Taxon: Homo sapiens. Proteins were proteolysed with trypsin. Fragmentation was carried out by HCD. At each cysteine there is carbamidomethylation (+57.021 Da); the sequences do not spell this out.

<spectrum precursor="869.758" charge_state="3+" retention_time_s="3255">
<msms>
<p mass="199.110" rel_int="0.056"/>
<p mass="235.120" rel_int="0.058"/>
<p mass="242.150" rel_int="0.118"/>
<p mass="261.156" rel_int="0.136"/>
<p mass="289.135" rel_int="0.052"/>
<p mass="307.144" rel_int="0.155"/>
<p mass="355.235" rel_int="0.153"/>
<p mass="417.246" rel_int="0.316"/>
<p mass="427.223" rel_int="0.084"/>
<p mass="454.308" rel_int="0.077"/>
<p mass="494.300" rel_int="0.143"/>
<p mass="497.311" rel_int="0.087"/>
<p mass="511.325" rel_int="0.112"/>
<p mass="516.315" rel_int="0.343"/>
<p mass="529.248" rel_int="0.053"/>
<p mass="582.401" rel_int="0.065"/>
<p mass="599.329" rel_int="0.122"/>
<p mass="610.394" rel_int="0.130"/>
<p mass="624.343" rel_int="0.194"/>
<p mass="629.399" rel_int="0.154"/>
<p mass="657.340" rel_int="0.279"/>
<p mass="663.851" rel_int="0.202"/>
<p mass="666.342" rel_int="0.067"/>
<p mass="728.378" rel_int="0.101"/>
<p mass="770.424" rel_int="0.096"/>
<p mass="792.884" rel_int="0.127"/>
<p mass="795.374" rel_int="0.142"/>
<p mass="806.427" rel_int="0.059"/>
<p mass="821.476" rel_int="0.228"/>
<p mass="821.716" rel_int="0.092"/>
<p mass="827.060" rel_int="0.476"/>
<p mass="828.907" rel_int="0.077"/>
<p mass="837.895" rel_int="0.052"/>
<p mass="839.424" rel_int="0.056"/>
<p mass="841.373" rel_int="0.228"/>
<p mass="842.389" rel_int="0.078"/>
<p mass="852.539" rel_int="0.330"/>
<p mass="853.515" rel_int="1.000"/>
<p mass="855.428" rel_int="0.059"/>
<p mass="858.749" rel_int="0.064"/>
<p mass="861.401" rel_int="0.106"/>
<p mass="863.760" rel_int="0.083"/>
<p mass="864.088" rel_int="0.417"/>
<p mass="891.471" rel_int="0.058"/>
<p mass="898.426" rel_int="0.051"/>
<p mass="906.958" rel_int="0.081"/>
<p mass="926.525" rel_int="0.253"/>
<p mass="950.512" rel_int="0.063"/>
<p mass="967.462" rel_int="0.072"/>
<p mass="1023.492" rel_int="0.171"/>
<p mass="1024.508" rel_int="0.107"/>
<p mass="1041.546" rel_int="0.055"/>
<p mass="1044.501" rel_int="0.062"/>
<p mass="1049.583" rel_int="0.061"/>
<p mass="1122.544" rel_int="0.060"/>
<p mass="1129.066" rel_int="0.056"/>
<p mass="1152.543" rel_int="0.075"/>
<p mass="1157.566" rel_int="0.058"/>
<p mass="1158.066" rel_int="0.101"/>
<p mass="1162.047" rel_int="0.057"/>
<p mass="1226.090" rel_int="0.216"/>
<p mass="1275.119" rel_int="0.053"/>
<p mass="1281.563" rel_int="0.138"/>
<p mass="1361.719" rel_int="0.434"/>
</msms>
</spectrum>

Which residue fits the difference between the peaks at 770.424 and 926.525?
The gap amounts to 156.101; the matching residue is arginine (R) at residue mass 156.101.

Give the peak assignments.
mz,ion
307.14,y(2)
657.34,y(6)
770.42,y(7)
926.53,y(8)
1041.55,y(9)
599.33,y(10)++
663.85,y(11)++
728.38,y(12)++
792.88,y(13)++
906.96,y(15)++
1157.57,y(20)++
1226.09,y(21)++
666.34,b(6)
795.37,b(7)
1023.49,b(9)
1152.54,b(10)
1281.56,b(11)
841.37,b(14)++
1024.51,b(17)++
289.14,y(2)-H2O
898.43,y(15)-NH3++
967.46,b(16)-NH3++
1044.50,b(18)-NH3++
863.76,p-H2O+++
864.09,p-NH3+++
1158.07,y(20)++ iso1

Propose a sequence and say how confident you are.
{"RHATAEEVEEEERDRIPGPVCK": "very strong"}

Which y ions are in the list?
y2, y6, y7, y8, y9, y10, y11, y12, y13, y15, y20 and y21.